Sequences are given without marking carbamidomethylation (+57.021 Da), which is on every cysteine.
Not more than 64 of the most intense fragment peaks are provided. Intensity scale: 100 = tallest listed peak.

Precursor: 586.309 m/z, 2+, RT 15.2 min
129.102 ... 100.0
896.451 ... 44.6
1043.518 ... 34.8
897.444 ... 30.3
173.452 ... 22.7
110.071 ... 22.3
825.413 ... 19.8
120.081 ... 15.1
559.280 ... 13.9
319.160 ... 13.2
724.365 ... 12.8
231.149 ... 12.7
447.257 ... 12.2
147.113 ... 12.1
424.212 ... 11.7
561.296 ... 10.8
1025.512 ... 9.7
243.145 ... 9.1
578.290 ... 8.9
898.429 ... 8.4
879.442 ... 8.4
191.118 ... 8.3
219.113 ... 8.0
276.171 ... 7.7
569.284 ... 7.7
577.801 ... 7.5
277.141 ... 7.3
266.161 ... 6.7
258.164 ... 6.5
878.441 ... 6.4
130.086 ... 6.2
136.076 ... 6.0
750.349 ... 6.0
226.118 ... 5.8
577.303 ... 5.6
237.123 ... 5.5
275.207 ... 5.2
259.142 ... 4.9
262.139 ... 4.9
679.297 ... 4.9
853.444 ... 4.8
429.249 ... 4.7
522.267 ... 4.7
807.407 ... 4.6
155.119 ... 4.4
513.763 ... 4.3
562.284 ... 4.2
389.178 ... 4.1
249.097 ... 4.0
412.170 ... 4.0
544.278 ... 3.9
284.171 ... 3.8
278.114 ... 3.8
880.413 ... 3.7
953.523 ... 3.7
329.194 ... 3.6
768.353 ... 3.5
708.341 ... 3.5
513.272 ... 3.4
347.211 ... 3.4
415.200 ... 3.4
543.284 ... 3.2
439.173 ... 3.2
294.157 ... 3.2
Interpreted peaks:
ion	m/z
y1 +K	147.113
y2 +D	262.139
y3 +G	319.160
y4 +K	447.257
y5 +N	561.296
y6 +Y	724.365
y7 +T	825.413
y8 +A	896.451
y9 +F	1043.518
y9++	522.267
b2 +KF	276.171
b3 +A	347.211
b7	853.444
b9 +GD	1025.512
y1-H2O	129.102
y1-NH3	130.086
y4-H2O	429.249
y5-H2O	543.284
y5-NH3	544.278
y7-H2O	807.407
y8-H2O	878.441
b2-H2O	258.164
b2-NH3	259.142
b3-H2O	329.194
b6-NH3	708.341
precursor-H2O++	577.303
precursor-NH3++	577.801
int(FA-CO)	191.118
int(FA)	219.113
int(NK)	243.145
int(YN)	278.114
immonium F	120.081
immonium Y	136.076
Peptide matches:
* KFATYNKGDK | 99%
PTMs: none
Elemental formula: C53H82N14O16
Monoisotopic mass: 1170.6033 Da
Matched intensity: 63%
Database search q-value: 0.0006
Protein match: Major outer membrane protein (HMPREF0397_1003, D5RCR8)
Residues: 250-259
Observed mass: 1170.603 Da
Order taken from the database: none

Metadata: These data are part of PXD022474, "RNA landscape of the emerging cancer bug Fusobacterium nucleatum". Biological source: Fusobacterium nucleatum subsp. nucleatum ATCC 23726. Sample conditions: strain: ATCC 23726. Protease for the digest: trypsin. Peptides were fragmented with HCD and the spectra were recorded on Orbitrap Fusion.